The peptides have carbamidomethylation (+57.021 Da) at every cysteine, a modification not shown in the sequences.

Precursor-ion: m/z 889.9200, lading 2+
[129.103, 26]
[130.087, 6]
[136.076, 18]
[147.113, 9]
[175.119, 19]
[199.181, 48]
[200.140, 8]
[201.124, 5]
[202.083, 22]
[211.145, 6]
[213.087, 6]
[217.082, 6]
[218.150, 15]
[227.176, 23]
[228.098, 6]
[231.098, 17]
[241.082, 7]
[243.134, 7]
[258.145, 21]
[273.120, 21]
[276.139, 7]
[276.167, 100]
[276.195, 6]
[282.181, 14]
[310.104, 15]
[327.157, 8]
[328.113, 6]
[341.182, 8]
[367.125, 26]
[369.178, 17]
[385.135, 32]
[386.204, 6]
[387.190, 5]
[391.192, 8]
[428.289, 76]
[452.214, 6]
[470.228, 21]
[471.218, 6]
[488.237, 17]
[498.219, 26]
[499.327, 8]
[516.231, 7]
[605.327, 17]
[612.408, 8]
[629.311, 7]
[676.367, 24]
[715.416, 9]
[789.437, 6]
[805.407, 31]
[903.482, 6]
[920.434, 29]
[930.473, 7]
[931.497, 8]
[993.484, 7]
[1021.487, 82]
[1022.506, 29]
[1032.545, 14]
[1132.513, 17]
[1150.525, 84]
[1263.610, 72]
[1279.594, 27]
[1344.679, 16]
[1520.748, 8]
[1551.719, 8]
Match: EESGLLETDEATLDTR, 99%
PTMs: none | Precursor error: +2.1 ppm | Bond coverage: 11 of 15 | Protein match: Ubiquitin-like-conjugating enzyme ATG3 (ATG3, Q9NT62) | Location: 161-176 | Species: Homo sapiens | Stretches of unproven order: S3-L5, T12-L13
Assignments: 175.12 is y1+ | 199.18 is internal-LL-CO | 217.08 is internal-ES | 227.18 is internal-LL | 231.10 is a2+ | 241.08 is b2-H2O+ | 243.13 is internal-LE | 258.15 is internal-SGL | 276.17 is y2+ | 328.11 is b3-H2O+ | 385.14 is b4-H2O+ | 387.19 is internal-ESGL | 391.19 is y3+ | 488.24 is a5+ | 498.22 is b5-H2O+ | 516.23 is b5+ | 605.33 is y5+ | 629.31 is b6+ | 676.37 is y6+ | 805.41 is y7+ | 920.43 is y8+ | 1021.49 is y9+ | 1132.51 is y10-H2O+ | 1150.53 is y10+ | 1263.61 is y11+ | 1520.75 is y14+

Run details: Species of origin: Homo sapiens. Sample details: material: colon mucosa biopsy (sigmoid); clinical group: healthy control; method: nanoLC C18, Q Exactive Plus, positive DDA, label-free. Fragmentation = HCD.